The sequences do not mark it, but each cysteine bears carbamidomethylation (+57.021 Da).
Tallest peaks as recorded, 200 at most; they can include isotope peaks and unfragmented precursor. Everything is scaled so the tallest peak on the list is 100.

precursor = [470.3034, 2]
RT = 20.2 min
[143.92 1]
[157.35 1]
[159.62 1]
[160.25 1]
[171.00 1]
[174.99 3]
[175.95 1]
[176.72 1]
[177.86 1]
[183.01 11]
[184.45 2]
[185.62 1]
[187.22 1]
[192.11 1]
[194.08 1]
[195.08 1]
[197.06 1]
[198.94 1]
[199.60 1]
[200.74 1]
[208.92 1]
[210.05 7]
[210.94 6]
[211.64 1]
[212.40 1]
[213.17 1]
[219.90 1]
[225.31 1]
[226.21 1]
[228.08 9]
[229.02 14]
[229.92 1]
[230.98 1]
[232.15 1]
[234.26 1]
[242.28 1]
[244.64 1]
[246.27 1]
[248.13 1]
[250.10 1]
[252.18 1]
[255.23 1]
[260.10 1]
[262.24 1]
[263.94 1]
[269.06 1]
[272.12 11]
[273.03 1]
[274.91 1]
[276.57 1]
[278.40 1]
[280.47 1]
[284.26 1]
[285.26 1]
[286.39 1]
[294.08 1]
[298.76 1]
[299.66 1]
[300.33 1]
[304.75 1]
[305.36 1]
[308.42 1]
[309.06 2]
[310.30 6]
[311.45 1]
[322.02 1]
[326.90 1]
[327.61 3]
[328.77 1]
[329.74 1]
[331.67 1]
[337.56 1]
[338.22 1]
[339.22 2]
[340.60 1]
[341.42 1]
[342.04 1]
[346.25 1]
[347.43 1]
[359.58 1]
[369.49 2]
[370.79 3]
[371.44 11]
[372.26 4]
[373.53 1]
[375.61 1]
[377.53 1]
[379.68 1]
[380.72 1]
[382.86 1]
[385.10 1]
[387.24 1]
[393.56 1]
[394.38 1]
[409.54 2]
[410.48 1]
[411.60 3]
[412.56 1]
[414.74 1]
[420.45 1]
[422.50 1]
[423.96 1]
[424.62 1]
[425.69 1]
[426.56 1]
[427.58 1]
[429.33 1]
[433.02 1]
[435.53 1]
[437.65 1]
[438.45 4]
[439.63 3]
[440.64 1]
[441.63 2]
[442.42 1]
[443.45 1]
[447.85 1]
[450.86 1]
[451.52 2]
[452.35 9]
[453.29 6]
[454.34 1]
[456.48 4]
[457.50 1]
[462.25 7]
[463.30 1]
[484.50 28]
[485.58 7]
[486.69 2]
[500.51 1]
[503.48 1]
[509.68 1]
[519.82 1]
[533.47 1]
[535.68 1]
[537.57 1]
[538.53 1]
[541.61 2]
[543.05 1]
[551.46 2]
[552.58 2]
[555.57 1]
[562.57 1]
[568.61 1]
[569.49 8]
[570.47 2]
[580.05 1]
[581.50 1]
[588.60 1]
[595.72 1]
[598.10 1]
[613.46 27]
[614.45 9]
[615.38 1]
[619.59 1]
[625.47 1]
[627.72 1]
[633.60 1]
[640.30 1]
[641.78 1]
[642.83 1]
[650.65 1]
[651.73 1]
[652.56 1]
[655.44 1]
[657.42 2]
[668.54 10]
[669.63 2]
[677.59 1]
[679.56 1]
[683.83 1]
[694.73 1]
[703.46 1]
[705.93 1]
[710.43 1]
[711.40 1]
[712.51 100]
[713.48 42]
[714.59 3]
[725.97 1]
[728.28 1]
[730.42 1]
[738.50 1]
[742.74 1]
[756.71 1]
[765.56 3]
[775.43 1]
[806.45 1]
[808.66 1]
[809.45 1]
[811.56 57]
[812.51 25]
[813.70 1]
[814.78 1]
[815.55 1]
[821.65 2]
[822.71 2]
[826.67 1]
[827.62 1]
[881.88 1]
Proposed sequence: KVVELVPR (confidence 99%)
Formula: C43H78N12O11
Calculated monoisotopic mass: 938.5913 Da
Backbone bonds with an ion: 7 of 7
Precursor neutral mass: 938.592 Da
Ion assignments: 272.12 -> y2; 371.44 -> y3; 484.50 -> y4; 613.46 -> y5; 712.51 -> y6; 811.56 -> y7; 228.08 -> b2; 456.48 -> b4; 229.02 -> b4++; 569.49 -> b5; 668.54 -> b6; 765.56 -> b7; 310.30 -> b3-NH3; 438.45 -> b4-H2O; 457.50 -> b4 iso1; 485.58 -> y4 iso1; 570.47 -> b5 iso1; 614.45 -> y5 iso1; 669.63 -> b6 iso1; 713.48 -> y6 iso1; 812.51 -> y7 iso1

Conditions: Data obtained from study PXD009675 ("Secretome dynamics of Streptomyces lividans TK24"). The sample analysed here came from Streptomyces lividans TK24. The sample: strain: TK24; material: culture supernatant (secretome); medium: minimal medium; time: late-log exponential phase; method: in-solution digestion. The digesting enzyme was trypsin. MS2 fragmentation method: CID. Fragment tolerance: 0.5 m/z.